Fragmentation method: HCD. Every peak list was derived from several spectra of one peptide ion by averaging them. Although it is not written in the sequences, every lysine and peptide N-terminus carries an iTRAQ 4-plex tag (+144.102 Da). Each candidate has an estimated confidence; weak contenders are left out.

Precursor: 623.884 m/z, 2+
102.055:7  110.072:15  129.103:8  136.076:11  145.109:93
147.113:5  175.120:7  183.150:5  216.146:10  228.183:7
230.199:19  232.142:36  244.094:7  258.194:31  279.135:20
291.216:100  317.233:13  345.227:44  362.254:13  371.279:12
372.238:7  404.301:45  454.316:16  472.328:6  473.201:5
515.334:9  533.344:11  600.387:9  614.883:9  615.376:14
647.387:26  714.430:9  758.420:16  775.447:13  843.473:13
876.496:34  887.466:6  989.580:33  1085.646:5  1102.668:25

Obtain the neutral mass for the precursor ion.
Computed: 1245.753 Da. Method: (m/z − 1.00728) × 2.

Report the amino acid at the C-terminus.
Residue: lysine (K).

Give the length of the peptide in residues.
The peptide is 8 residues long.

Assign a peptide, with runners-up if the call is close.
ILTQNEIK [99%]

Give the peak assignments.
102.055 imm E, 145.109 intact tag, 230.199 a1, 244.094 int NE, 258.194 b1, 291.216 y1, 371.279 b2, 404.301 y2, 454.316 b3-H2O, 472.328 b3, 473.201 int TQNE, 515.334 y3-H2O, 533.344 y3, 600.387 b4, 614.883 precursor-H2O^2+, 615.376 precursor-NH3^2+, 647.387 y4, 714.430 b5, 758.420 y5-NH3, 775.447 y5, 843.473 b6, 876.496 y6, 989.580 y7

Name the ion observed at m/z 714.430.
The signal at m/z 714.430 corresponds to b5, namely the first 5 residues (ILTQN), charge 1+.

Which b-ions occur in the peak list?
b1, b2, b3, b4, b5 and b6.

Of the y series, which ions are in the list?
y1, y2, y3, y4, y5, y6 and y7.